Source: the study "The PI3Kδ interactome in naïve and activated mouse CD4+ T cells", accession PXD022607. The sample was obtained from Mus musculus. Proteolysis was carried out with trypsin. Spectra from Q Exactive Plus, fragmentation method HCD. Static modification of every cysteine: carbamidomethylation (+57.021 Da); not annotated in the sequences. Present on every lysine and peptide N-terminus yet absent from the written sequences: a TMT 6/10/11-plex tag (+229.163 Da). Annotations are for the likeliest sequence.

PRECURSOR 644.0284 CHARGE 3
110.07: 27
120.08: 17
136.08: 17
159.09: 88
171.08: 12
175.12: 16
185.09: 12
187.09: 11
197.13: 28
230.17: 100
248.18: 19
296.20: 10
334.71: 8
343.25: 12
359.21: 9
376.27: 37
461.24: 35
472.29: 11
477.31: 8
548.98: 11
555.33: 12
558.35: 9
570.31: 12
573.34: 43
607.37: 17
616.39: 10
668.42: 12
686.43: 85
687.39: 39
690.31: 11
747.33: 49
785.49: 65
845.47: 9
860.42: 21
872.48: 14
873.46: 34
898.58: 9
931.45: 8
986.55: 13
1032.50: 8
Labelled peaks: {"175.12": "y1 +R", "461.24": "y4 +TAN", "690.31": "y6 +ND", "747.33": "y7 +G", "860.42": "y8 +I", "931.45": "y9 +A", "1032.50": "y10 +T", "359.21": "b1 +E", "472.29": "b2 +L", "573.34": "b3 +T", "686.43": "b4 +L", "785.49": "b5 +V", "898.58": "b6 +L", "555.33": "b3-H2O", "668.42": "b4-H2O", "230.17": "intact tag"}
Proposed peptides:
* ELTLVLTAIGNDTANR, high, 99%
PTMs: only the fixed ones
Precursor error: -5.2 ppm
Explained intensity: 51%
Cleavages seen: 12 of 15
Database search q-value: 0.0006
Protein: Arf-GAP with GTPase, ANK repeat and PH domain-containing protein 2 (Agap2, Q3UHD9)
Order not fixed by the main ion series: N11-D12, T13-N15